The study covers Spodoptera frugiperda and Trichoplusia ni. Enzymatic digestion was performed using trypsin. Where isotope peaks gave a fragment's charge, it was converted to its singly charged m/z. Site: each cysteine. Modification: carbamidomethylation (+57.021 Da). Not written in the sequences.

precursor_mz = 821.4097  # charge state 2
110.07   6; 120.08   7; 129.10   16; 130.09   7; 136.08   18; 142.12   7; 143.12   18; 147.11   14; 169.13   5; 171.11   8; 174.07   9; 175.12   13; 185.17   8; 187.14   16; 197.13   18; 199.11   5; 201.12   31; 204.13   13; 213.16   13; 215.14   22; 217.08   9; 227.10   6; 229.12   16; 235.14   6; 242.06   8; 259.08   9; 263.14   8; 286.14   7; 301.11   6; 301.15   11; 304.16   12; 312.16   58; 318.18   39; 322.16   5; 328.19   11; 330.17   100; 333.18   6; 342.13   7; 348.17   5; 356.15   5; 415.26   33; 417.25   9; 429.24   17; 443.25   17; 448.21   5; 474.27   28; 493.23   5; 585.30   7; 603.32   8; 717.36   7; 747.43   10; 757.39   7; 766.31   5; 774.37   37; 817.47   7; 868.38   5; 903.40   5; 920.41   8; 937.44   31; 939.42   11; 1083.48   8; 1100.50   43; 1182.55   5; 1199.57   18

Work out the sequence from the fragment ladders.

Precursor neutral mass is 1640.805 Da (m/z 821.4097, charge state 2+).

Take water plus a proton (19.018) as the start and read the y series from the C-terminus:
y1 147.11: +128.09 = K
y2 204.13: +57.02 = G
y3 318.18: +114.05 = N
y4 417.25: +99.07 = V
y5 474.27: +57.02 = G
y? 774.37: +300.10 = an unresolved gap
y? 937.44: +163.07 = Y
y? 1100.50: +163.06 = Y
y? 1199.57: +99.07 = V
The whole peptide (MH+) lies 442.24 above the last y ion, matching an unresolved gap

Take a proton (1.007) as the start and read the b series from the N-terminus:
b2 215.14: +214.13 = possibly L/I + T
b3 330.17: +115.03 = D
b4 443.25: +113.08 = L/I

Result: {214.13}DLVYY{300.10}GVNGK, incomplete where a mass is shown. Each L may be isoleucine.

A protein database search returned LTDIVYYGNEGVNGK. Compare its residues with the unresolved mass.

LT accounts for the 214.13 gap (calc. 214.132).
GNE accounts for the 300.10 gap (calc. 300.107).
The whole peptide comes to 1640.805 Da, against 1640.805 measured.

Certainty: near certain
Peak assignments: {"129.10": "y1-H2O", "130.09": "y1-NH3", "136.08": "imm. Y", "147.11": "y1", "185.17": "internal IV-CO", "187.14": "a2", "197.13": "b2-H2O", "201.12": "internal DI-CO", "204.13": "y2", "213.16": "internal IV", "215.14": "b2", "217.08": "internal TD", "229.12": "internal DI", "235.14": "internal VY-CO", "263.14": "internal VY", "286.14": "internal EGV", "301.11": "internal GNE", "301.15": "y3-NH3", "312.16": "b3-H2O", "318.18": "y3", "328.19": "internal DIV", "330.17": "b3", "415.26": "a4", "417.25": "y4", "429.24": "internal TDIV", "443.25": "b4", "474.27": "y5", "585.30": "y6-H2O", "774.37": "y8", "920.41": "y9-NH3", "937.44": "y9", "1083.48": "y10-NH3", "1100.50": "y10", "1182.55": "y11-NH3", "1199.57": "y11"}